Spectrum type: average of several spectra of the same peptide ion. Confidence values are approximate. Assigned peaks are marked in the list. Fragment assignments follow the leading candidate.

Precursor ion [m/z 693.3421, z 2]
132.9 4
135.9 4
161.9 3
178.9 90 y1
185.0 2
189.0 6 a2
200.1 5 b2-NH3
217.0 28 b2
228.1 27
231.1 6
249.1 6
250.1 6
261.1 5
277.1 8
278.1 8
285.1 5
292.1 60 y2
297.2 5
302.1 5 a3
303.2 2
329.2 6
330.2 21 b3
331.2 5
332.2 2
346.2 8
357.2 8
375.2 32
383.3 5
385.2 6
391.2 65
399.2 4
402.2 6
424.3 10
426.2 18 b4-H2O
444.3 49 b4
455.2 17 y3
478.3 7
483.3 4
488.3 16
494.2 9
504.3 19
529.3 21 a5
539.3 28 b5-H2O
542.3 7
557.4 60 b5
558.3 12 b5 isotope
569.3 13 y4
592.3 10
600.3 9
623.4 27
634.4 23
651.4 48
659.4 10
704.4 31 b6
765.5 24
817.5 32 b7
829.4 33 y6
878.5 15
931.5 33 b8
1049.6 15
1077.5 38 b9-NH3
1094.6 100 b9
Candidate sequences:
- SEINIFLNYIC(cam) - 0.99
Modifications: carbamidomethylation on C11; Formula: C63H96N14O19S; Intensity explained: 59%; Taxon: Rattus norvegicus; Order taken from the database: S1-E2

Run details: Taxon: Rattus norvegicus. Peptide fragmentation: CID. The fragment scans are low resolution (about ±0.5 m/z).